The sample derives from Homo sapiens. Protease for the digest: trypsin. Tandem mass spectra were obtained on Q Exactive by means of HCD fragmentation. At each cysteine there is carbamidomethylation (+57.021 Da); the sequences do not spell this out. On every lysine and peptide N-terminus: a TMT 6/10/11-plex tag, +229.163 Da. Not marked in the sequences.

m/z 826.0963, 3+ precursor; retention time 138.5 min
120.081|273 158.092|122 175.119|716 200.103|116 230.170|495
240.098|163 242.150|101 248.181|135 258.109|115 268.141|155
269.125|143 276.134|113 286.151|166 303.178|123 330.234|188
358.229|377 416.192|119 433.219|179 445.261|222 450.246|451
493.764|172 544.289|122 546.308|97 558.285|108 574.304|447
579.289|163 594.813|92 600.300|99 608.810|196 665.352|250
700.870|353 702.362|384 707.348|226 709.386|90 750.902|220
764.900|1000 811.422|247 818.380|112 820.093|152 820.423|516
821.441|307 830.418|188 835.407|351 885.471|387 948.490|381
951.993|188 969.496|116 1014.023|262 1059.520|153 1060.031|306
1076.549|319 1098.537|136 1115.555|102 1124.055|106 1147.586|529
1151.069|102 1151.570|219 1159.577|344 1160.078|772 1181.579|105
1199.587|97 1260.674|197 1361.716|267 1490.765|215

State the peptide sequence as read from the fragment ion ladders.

In neutral form, the 3+ precursor at m/z 826.0963 has a mass of 2475.267 Da.

The y ions, taken from the C-terminus, build up from water plus a proton (19.018):
y1 175.119: +156.101 = R
y2 303.178: +128.059 = Q
y3 450.246: +147.068 = F
y4 579.289: +129.043 = E
y5 707.348: +128.059 = Q
y6 835.407: +128.059 = Q
y7 948.490: +113.083 = L/I
y8 1076.549: +128.059 = Q
y9 1147.586: +71.037 = A
y10 1260.674: +113.088 = L/I
y11 1361.716: +101.042 = T
y12 1490.765: +129.049 = E
Last y ion to whole peptide (MH+): 985.51 = a gap, not read here

b-ion ladder, read starting at the N-terminus, from a single proton (1.007):
b1 358.229: +357.222 = Q with the terminal +229.16
b2 445.261: +87.032 = S
b3 574.304: +129.043 = E
b4 702.362: +128.058 = Q
b5 830.418: +128.056 = Q
b7 1115.555: +285.137 = a gap that fits E + R, or V + W (order open)

From b 830.418, y 1490.765 and the neutral mass: 156.10 = R

With a calculated mass of 2475.267 Da, QSEQQRETLAQLQQEFQR is the matched peptide. The ladders do not distinguish L from I.

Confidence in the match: 0.99
Explained peaks:
* 175.119 = y1
* 303.178 = y2
* 450.246 = y3
* 579.289 = y4
* 707.348 = y5
* 835.407 = y6
* 948.490 = y7
* 1076.549 = y8
* 1147.586 = y9
* 1260.674 = y10
* 1361.716 = y11
* 1490.765 = y12
* 951.993 = y15++
* 1060.031 = y17++
* 358.229 = b1
* 445.261 = b2
* 574.304 = b3
* 702.362 = b4
* 830.418 = b5
* 493.764 = b6++
* 1115.555 = b7
* 558.285 = b7++
* 608.810 = b8++
* 665.352 = b9++
* 700.870 = b10++
* 764.900 = b11++
* 821.441 = b12++
* 885.471 = b13++
* 1014.023 = b15++
* 158.092 = y1-NH3
* 286.151 = y2-NH3
* 433.219 = y3-NH3
* 818.380 = y6-NH3
* 1059.520 = y8-NH3
* 969.496 = b6-NH3
* 1098.537 = b7-NH3
* 1199.587 = b8-NH3
* 600.300 = b8-NH3++
* 330.234 = a1
* 546.308 = a3
* 820.093 = prec-H2O+++
* 820.423 = prec-NH3+++
* 200.103 = AQ internal
* 240.098 = EQ-H2O internal
* 242.150 = QL internal
* 258.109 = EQ internal
* 276.134 = FQ internal
* 120.081 = Imm-F
* 230.170 = whole tag